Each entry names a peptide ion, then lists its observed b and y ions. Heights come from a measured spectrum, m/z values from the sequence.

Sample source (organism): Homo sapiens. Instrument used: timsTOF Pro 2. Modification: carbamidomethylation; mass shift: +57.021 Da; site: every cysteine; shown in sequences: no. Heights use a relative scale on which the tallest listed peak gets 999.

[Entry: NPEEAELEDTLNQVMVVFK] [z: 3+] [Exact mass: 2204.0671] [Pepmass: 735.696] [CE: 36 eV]
m/z (Th), I, label
294.181, 999, y2
393.250, 464, y3
492.318, 232, y4
623.359, 262, y5
670.268, 818, b6
722.427, 565, y6
783.352, 565, b7
850.486, 454, y7
964.528, 444, y8
1027.422, 807, b9
1077.613, 101, y9
1178.660, 928, y10
1241.553, 404, b11
1293.687, 404, y11

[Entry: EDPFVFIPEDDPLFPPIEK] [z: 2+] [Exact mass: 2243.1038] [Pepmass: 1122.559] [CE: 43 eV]
m/z (Th), I, label
489.198, 368, b4
583.345, 999, y5
588.266, 622, b5
730.413, 473, y6
735.335, 885, b6
848.419, 789, b7
1055.577, 184, y9
1396.699, 377, y12
1509.784, 473, y13

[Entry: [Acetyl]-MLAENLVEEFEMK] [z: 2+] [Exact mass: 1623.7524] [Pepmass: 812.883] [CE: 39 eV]
m/z (Th), I, label
278.153, 466, y2
287.142, 533, b2
358.180, 906, b3
407.196, 759, y3
487.222, 799, b4
554.264, 653, y4
601.265, 546, b5
683.307, 799, y5
714.349, 773, b6
812.349, 999, y6
813.417, 746, b7
911.418, 866, y7
1024.502, 266, y8
1138.545, 613, y9
1267.588, 493, y10
1338.625, 733, y11

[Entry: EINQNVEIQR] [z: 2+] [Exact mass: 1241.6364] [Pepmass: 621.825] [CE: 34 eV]
m/z (Th), I, label
303.178, 491, y2
357.177, 655, b3
416.262, 557, y3
485.235, 688, b4
545.304, 999, y4
599.278, 90, b5
644.373, 647, y5
698.347, 410, b6
758.416, 868, y6
827.389, 663, b7
886.474, 385, y7
1000.517, 393, y8

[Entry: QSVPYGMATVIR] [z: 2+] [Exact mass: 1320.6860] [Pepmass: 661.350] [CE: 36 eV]
m/z (Th), I, label
315.166, 732, b3
488.319, 438, y4
559.356, 500, y5
747.418, 308, y7
910.482, 390, y8
1007.534, 999, y9
1193.635, 520, y11

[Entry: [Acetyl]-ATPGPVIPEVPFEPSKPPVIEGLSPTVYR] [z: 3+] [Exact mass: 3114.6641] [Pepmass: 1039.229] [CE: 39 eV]
m/z (Th), I, label
369.177, 747, b4
565.298, 543, b6
635.351, 310, y5
678.382, 902, b7
870.488, 621, y16 2+
892.489, 427, y8
1003.546, 175, b10
1008.544, 437, y18 2+
1021.531, 194, y9
1057.070, 844, y19 2+
1219.652, 951, y22 2+
1276.194, 223, y23 2+
1374.255, 708, y25 2+
1402.765, 999, y26 2+
1427.789, 87, y13
1473.762, 757, b14

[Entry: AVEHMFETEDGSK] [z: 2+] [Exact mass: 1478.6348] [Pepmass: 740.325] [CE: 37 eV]
m/z (Th), I, label
406.193, 623, y4
437.214, 719, b4
535.236, 655, y5
568.255, 999, b5
636.284, 612, y6
715.323, 559, b6
765.326, 473, y7
844.366, 784, b7
912.395, 741, y8
1043.435, 279, y9
1074.456, 483, b9
1180.494, 612, y10
1189.483, 333, b10
1309.536, 440, y11
1333.536, 236, b12

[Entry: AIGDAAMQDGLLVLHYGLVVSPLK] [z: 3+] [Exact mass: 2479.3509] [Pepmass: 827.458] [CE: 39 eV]
m/z (Th), I, label
428.214, 269, b5
499.251, 311, b6
543.350, 462, y5
556.827, 646, y10 2+
613.369, 504, y11 2+
755.503, 537, y7
812.524, 512, y8
873.377, 529, b9
975.587, 470, y9
991.561, 781, y18 2+
1027.079, 562, y19 2+
1062.598, 999, y20 2+
1112.646, 411, y10
1148.622, 437, y22 2+
1225.730, 520, y11

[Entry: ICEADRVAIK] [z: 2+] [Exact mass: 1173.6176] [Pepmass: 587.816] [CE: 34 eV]
m/z (Th), I, label
274.122, 923, b2
474.202, 619, b4
586.404, 999, y5
745.330, 428, b6
772.468, 685, y7
844.398, 552, b7
901.510, 419, y8
915.435, 371, b8
1028.519, 638, b9
1061.541, 495, y9

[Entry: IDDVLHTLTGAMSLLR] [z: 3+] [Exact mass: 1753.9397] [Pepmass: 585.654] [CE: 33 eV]
m/z (Th), I, label
344.145, 270, b3
401.287, 407, y3
443.214, 354, b4
488.319, 999, y4
533.282, 465, b10 2+
556.298, 338, b5
600.332, 460, y11 2+
619.360, 259, y5
656.874, 275, y12 2+
690.397, 132, y6
693.357, 296, b6
706.408, 354, y13 2+
747.418, 270, y7
794.404, 227, b7
821.435, 354, y15 2+
848.466, 666, y8
961.550, 137, y9
1062.598, 354, y10
1199.656, 254, y11
1312.741, 291, y12